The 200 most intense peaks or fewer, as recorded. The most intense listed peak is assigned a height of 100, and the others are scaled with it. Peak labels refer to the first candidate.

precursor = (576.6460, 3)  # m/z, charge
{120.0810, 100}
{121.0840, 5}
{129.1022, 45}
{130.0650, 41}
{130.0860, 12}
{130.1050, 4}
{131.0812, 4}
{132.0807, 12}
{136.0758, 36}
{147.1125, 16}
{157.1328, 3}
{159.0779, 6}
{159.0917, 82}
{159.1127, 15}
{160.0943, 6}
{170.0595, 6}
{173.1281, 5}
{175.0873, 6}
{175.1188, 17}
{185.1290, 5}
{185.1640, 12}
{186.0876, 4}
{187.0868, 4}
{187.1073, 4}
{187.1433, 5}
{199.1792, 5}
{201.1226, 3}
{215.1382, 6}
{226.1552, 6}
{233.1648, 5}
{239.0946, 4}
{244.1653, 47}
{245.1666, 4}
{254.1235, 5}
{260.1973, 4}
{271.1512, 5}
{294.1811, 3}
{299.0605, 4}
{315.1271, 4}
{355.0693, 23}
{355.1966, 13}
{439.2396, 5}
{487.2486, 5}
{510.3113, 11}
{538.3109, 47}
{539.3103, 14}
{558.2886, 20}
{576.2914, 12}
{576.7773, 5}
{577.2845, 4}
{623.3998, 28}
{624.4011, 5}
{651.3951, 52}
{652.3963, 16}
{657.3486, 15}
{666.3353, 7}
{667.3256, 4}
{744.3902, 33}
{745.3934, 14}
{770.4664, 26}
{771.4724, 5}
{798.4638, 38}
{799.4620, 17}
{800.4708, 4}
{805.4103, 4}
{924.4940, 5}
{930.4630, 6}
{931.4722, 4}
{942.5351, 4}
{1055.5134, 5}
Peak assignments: 147.1125 (y1 +K); 244.1653 (y2 +P); 187.1073 (y3++ +E); 487.2486 (y4 +N); 558.2886 (y5 +A); 657.3486 (y6 +V); 744.3902 (y7 +S); 930.4630 (y8 +W); 271.1512 (b2 +NR); 439.2396 (b4 +PA); 538.3109 (b5 +V); 651.3951 (b6 +I); 798.4638 (b7 +F); 129.1022 (y1-H2O); 130.0860 (y1-NH3); 226.1552 (y2-H2O); 355.1966 (y3-H2O); 254.1235 (b2-NH3); 510.3113 (a5); 623.3998 (a6); 770.4664 (a7); 186.0876 (internal-AN); 315.1271 (internal-ANE); 120.0810 (F immonium); 159.0917 (W immonium); 121.0840 (F immonium 13C); 130.1050 (y1-H2O 13C); 160.0943 (W immonium 13C); 245.1666 (y2 13C); 539.3103 (b5 13C); 624.4011 (a6 13C); 652.3963 (b6 13C); 745.3934 (y7 13C); 771.4724 (a7 13C); 799.4620 (b7 13C); 800.4708 (b7 13C2); 931.4722 (y8 13C)
Best match: NRPAVIFWSVANEPK
ID confidence: 99%
Modifications: none | Mass error: +0.4 ppm | Share of listed intensity explained: 72% | Backbone bonds with an ion: 12 of 14 | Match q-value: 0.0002 | From protein: Beta-glucuronidase (DPMN_007002, A0A9D4MWH5) | Observed mass: 1726.916 Da | Order not fixed by the main ion series: N1-R2, P3-A4

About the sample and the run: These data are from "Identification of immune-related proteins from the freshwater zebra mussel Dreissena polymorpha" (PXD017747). Material from Dreissena polymorpha was analysed. Proteolysis was carried out with trypsin. Source instrument: Q Exactive HF.